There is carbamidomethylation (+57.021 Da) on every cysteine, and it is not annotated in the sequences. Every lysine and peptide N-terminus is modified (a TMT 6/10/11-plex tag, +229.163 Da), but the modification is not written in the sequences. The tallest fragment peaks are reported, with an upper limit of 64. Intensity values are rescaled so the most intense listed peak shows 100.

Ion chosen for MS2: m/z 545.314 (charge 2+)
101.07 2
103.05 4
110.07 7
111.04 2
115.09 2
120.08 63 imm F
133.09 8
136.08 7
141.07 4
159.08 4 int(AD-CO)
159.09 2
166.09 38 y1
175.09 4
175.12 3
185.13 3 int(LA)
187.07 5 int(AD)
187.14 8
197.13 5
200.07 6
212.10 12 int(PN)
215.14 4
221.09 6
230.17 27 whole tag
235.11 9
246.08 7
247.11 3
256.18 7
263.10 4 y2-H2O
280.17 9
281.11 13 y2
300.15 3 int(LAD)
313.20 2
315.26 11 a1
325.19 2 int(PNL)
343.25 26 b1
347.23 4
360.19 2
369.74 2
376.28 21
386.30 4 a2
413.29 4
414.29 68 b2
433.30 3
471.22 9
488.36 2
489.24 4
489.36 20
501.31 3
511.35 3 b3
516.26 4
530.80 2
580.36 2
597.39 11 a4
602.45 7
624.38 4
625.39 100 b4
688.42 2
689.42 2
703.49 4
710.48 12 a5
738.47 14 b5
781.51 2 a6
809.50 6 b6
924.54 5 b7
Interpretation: IAPNLADF
Confidence: 0.90
Chemical formula: C48[13C]4H81N10[15N]O14 | Calculated monoisotopic mass: 1088.6069 Da | Backbone bonds with an ion: 7 of 7 | Observed mass: 1088.613 Da | Termini: one end was not made by the enzyme | Stretches of unproven order: none

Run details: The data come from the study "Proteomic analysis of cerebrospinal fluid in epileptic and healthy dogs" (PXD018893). The specimen is from Canis lupus familiaris. The sample: material: cerebrospinal fluid. The proteins had been digested by trypsin. Acquired on Q Exactive Plus.